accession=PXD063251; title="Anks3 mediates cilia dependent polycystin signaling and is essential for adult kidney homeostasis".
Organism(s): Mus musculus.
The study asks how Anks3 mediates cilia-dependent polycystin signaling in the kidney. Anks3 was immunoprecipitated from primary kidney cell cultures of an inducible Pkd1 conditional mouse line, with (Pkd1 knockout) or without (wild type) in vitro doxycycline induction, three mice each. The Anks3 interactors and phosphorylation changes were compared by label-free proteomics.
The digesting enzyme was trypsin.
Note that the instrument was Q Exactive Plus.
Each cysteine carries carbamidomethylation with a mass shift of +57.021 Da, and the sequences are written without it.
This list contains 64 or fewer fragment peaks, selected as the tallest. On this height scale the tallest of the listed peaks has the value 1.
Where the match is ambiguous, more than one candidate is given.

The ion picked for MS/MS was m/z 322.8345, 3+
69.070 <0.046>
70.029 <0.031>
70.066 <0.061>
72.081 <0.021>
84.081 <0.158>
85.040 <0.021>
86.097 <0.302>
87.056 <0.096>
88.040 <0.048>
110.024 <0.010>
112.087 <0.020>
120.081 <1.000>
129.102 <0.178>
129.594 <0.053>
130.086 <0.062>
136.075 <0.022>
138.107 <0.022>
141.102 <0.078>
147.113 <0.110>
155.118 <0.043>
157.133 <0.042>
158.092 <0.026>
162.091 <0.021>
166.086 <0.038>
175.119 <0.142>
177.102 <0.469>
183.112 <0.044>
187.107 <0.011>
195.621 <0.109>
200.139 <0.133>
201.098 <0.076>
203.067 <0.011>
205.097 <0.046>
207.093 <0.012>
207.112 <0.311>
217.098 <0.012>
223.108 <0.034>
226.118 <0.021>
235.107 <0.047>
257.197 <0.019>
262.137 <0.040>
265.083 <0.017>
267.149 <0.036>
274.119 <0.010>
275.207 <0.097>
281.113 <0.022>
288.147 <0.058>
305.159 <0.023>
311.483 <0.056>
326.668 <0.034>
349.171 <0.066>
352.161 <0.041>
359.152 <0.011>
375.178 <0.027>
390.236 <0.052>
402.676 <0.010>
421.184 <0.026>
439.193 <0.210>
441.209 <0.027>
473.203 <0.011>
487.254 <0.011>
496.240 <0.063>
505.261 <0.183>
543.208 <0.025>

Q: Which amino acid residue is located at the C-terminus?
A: K (lysine).

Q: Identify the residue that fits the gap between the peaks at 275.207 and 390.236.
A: The spacing of 115.029 matches aspartate (D), whose residue mass is 115.027.

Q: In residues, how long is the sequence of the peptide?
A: It has 8 residues.

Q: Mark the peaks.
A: y1 +K (147.11); y2 +K (275.21); y2++ (138.11); y3 +D (390.24); y3++ (195.62); y4 +N[+0.9840] (505.26); y5++ +F (326.67); y1-H2O (129.10); y1-NH3 (130.09); y2-H2O (257.20); y2-NH3++ (129.59); y3-NH3++ (187.11); y4-H2O (487.25); a1 (87.06); a2 (200.14); internal SF-CO (207.11); internal SF-H2O (217.10); internal SF (235.11); imm K-NH3 (84.08); imm L/I (86.10); imm D (88.04); imm F (120.08)

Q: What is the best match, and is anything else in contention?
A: NISFN[+0.9840]DKK (very high, 98%)

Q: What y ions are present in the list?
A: y1, y2, y3, y4 and y5.

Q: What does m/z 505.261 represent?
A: What appears at m/z 505.261 is y4, namely the last 4 residues (NDKK), charge 1+.

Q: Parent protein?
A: Moesin (Msn, P26041), residues 247 to 254 (shared; other genes: 2).